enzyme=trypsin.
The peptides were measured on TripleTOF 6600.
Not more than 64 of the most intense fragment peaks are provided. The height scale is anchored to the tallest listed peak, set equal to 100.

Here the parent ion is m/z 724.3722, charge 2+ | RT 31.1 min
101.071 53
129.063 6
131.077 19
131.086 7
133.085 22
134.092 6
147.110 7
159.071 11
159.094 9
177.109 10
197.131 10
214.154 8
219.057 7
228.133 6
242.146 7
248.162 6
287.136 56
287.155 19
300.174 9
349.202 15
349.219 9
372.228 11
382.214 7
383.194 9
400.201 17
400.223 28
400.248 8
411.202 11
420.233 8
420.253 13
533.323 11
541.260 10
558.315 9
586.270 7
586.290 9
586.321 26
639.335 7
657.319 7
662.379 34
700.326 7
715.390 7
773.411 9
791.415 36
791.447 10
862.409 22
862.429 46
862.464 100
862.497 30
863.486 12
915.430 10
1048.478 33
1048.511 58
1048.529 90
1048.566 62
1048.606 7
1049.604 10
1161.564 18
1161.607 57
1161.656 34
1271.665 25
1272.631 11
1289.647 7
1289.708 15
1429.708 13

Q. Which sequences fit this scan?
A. SAQLWAEELATTK
Confidence in the match: 99%
Runners-up: nothing close

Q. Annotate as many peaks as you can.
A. 862.464 (y(8)); 1048.529 (y(9)); 1161.607 (y(10)); 287.136 (b(3)); 101.071 (imm(Q)); 791.415 (y(7)); 662.379 (y(6)); 400.223 (b(4)); 1271.665 (y(11)-H2O); 349.202 (y(3)); 420.253 (y(4)); 533.323 (y(5)); 1272.631 (y(11)-NH3); 372.228 (a(4)); 915.430 (b(8)); 773.411 (y(7)-H2O); 159.094 (imm(W)); 586.290 (b(5)); 300.174 (internal LW); 383.194 (b(4)-NH3); 382.214 (b(4)-H2O); 639.335 (b(6)-H2O); 248.162 (y(2))

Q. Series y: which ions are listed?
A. y2, y3, y4, y5, y6, y7, y8, y9 and y10.